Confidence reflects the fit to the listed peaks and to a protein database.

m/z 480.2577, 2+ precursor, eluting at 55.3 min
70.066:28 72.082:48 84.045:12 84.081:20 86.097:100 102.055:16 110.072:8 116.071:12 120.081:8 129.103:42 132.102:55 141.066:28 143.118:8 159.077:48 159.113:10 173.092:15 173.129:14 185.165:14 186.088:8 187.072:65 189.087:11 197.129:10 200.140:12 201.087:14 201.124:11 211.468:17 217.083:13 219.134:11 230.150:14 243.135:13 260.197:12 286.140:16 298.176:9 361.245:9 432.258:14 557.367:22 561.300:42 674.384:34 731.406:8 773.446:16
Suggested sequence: GEDTPVTKL
Probability: 0.99
PTMs: none
Theoretical neutral mass: 958.4971 Da
Matched intensity: 61%
Cleavages seen: 5 of 8
Taxon: Homo sapiens
Neutral mass: 958.501 Da
Peak annotations:
86.097 → immonium L/I
187.072 → b2
132.102 → y1
159.077 → a2
72.082 → immonium V
70.066 → immonium P
557.367 → y5
84.081 → immonium K-NH3
773.446 → y7
102.055 → immonium E
173.129 → int(VT-CO)
230.150 → int(TK)
217.083 → int(DT)
84.045 → immonium E-H2O
260.197 → y2
189.087 → int(DT-CO)
201.124 → int(VT)
197.129 → int(PV)
298.176 → int(TPV)
361.245 → y3

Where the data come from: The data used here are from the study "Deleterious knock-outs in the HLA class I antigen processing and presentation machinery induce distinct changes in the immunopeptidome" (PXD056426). This one is from Homo sapiens. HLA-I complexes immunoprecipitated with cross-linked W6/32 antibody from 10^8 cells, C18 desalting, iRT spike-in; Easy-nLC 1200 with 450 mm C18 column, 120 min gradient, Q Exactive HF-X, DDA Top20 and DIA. Recorded for this sample: strain: HAP1; material: cultured cells; extract: HLA class I immunopeptides (W6/32 immunoprecipitation). The peptides were measured without protease digestion. Fragment ions were generated by HCD.